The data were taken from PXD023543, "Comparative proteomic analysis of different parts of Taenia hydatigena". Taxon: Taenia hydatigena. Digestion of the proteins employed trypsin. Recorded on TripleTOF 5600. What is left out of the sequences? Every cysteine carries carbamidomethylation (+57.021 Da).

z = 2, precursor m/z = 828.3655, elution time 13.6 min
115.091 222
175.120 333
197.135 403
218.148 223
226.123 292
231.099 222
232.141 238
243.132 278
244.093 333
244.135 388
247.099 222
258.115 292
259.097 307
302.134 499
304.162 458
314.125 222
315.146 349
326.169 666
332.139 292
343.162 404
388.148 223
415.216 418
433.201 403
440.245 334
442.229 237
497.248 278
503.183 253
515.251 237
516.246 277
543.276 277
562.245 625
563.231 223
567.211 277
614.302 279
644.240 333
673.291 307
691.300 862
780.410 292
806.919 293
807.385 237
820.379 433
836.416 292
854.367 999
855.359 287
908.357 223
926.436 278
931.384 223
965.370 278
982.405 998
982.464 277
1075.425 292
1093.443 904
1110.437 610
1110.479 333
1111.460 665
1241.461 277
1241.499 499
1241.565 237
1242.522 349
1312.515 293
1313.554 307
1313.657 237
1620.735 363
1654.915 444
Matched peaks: y1 175.120; y2 304.162; y3 433.201; y4 562.245; y5 691.300; y6 854.367; y7 982.405; y8 1110.479; y9 1241.499; b4 415.216; y5-H2O 673.291; y7-NH3 965.370; y8-NH3 1093.443; b3-H2O 326.169; TEA internal 302.134
Peptide candidates:
  ITEAMQQYEEEER 0.95
Modifications: none
Molecular formula: C68H106N18O28S
Precursor error: +1.2 ppm
Share of listed intensity explained: 37%
Bond coverage: 9 of 12
Measured neutral mass: 1654.716 Da